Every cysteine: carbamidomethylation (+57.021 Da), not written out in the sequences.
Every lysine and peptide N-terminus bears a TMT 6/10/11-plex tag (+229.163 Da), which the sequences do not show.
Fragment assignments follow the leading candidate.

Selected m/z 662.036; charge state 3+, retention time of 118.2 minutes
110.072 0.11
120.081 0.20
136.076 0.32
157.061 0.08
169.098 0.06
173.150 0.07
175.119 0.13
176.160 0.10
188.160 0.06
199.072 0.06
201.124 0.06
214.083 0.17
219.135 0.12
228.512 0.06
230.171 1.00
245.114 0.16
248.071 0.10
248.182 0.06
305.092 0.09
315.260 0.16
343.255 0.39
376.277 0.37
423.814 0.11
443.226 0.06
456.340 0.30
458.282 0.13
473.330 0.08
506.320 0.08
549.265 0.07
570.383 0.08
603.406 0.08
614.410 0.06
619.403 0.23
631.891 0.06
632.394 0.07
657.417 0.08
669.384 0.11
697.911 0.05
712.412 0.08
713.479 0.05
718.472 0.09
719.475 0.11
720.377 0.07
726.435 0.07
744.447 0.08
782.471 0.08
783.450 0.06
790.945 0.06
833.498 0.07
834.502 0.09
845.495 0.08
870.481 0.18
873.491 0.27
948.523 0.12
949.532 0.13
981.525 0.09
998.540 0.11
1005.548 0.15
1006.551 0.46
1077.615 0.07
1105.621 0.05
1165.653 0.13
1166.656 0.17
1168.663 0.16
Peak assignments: {"y5": 443.226, "y7 +IR": 712.412, "y8 +A": 783.450, "y9 +S": 870.481, "y10 +Q": 998.540, "b1 +I": 343.255, "b2 +I": 456.340, "b3 +N": 570.383, "b4 +S": 657.417, "b5 +S": 744.447, "b6 +E": 873.491, "b5-H2O": 726.435, "a1": 315.260, "a6": 845.495, "whole tag": 230.171}
Hits: {"IINSSEIQSAIRPAGQA": "near certain"}
Modified residues: only the fixed ones
Theoretical neutral mass: 1983.0952 Da
Cleavage: one end was not made by the enzyme
Residues the ladder does not order: I11-R12, P13-A17

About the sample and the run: Species of origin: Saccharomyces cerevisiae. The study asks which nuclear proteins change in abundance in the earliest stages of replicative aging in budding yeast. Nuclei from young daughter cells (about 0-2 generations) and moderately aged mother cells (about 6-7 generations) from mini-chemostat aging devices were compared by TMT proteomics, with 5 biological replicates per group multiplexed together. Conditions of this sample: strain: BY4743 (diploid); material: isolated nuclei. The proteins had been digested by trypsin. Instrument for these spectra: Q Exactive.